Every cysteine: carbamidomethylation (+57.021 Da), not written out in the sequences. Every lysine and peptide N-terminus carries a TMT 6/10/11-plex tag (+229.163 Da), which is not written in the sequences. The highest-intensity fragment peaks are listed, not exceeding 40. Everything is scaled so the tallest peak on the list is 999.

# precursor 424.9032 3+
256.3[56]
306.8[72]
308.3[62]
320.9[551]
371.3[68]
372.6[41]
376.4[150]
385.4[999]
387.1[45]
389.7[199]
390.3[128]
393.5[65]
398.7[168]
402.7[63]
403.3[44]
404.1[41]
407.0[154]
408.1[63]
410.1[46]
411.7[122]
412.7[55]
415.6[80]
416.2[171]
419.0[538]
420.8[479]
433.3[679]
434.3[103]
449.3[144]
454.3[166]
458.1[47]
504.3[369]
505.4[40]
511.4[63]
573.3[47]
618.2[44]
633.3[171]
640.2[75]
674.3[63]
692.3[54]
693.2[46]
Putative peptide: SHGEEAGK, probability 0.99
Mods: only the fixed ones
Molecular formula: C48[13C]8H91N13[15N]2O18
Calculated monoisotopic mass: 1271.6876 Da
Cleavages seen: 6 of 7
Protein match: E3 ubiquitin ligase Rnf157 (Rnf157, Q3TEL6)
Residues: 106-113
Neutral mass: 1271.688 Da
Residues the ladder does not order: S1-H2
Ion assignments:
ion	m/z
b5(2+)	385.4
y2	433.3
b4(2+)	320.9
p-H2O(3+)	419.0
b6(2+)	420.8
y3	504.3
y4	633.3
y2-NH3	416.2
b2	454.3
y1 or b5-H2O(2+)	376.4
b7(2+)	449.3
b6-H2O(2+)	411.7
y2 isotope	434.3
b4	640.2
b3	511.4
y3 isotope	505.4

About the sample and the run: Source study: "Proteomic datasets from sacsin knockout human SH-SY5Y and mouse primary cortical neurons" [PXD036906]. organism=Mus musculus. Digestion protease: trypsin. MS/MS fragmentation: CID. Expect fragment mass errors of up to 0.5 m/z.